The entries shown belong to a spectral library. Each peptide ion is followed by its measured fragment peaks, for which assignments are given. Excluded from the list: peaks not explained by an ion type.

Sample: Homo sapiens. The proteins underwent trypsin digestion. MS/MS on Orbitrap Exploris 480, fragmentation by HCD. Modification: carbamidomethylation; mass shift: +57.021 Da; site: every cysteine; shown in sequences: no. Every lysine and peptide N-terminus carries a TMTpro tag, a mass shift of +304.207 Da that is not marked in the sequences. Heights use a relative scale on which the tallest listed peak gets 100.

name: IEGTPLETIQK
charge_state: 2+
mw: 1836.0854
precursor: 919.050
m_z: [305.214,340.186,390.303,418.298,441.234,451.320,547.341,562.351,579.378,604.362,677.415,687.400,692.462,705.410,793.510,887.547,915.547,922.552,1044.589,1127.628,1132.691,1145.639]
relInt: [100,9,28,44,8,37,26,10,35,20,21,8,16,56,19,6,11,11,15,6,28,11]
ion: ["intact tag","int. PLE","a1","b1","int. TPLE","y1","b2","y2-NH3","y2","b3","a4","b4-H2O","y3","b4","y4","a6","b6","y5","b7","b8-H2O","y7","b8"]
Estimated probability: 0.99